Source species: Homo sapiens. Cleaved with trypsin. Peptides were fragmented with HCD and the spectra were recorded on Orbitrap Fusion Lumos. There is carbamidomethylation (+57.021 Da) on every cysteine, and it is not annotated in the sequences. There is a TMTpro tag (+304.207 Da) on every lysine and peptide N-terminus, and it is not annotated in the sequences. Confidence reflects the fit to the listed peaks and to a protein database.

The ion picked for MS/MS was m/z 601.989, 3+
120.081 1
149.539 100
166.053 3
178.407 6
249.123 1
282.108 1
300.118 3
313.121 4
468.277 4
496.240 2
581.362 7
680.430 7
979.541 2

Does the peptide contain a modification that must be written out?
Yes. To be listed: oxidation on M13.

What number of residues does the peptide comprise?
It has 13 residues.

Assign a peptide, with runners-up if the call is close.
- YLVPSDITVAQFM(ox) [99%]

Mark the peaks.
120.081 is F immonium | 166.053 is y1 | 249.123 is y2-CH4SO | 313.121 is y2 | 468.277 is b1 | 581.362 is b2 | 680.430 is b3 | 979.541 is b6

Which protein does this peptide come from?
Gamma-aminobutyric acid receptor-associated protein-like 2 (GABARAPL2, P60520), residues 49 to 61.

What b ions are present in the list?
b1, b2, b3 and b6.

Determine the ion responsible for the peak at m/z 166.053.
That's y1 at m/z 166.053, in other words the last residue (M), charge 1+.

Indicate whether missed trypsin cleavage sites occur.
No site was missed.